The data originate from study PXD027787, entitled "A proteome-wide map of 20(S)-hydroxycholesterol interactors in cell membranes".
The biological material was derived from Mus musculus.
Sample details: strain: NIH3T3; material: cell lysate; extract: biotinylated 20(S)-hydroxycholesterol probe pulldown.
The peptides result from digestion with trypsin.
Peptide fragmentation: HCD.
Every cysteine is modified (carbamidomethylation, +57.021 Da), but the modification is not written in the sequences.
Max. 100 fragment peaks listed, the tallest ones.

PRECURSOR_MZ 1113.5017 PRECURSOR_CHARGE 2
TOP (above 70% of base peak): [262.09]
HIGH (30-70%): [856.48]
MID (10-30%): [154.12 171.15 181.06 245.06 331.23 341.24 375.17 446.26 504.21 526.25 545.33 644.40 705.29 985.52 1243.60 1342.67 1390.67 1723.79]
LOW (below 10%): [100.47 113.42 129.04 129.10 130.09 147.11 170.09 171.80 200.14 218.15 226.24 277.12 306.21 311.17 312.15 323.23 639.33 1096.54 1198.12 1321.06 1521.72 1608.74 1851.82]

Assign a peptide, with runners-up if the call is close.
NM(ox)IENSMFEEEPDVVDLAK [very strong]

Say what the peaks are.
| m/z | ion |
|---|---|
| 147.11 | y(1) |
| 218.15 | y(2) |
| 331.23 | y(3) |
| 446.26 | y(4) |
| 545.33 | y(5) |
| 644.40 | y(6) |
| 856.48 | y(8) |
| 985.52 | y(9) |
| 1243.60 | y(11) |
| 1390.67 | y(12) |
| 1521.72 | y(13) |
| 1608.74 | y(14) |
| 1851.82 | y(16) |
| 262.09 | b(2) |
| 375.17 | b(3) |
| 504.21 | b(4) |
| 705.29 | b(6) |
| 129.10 | y(1)-H2O |
| 130.09 | y(1)-NH3 |
| 200.14 | y(2)-H2O |
| 1096.54 | y(10)-H2O |
| 245.06 | b(2)-NH3 |
| 311.17 | b(3)-CH4SO |
| 277.12 | internal-FE |
| 312.15 | internal-PDV |
| 526.25 | internal-PDVVD |
| 639.33 | internal-PDVVDL |

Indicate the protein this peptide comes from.
Leucyl-cystinyl aminopeptidase (Lnpep, Q8C129), residues 14 to 32.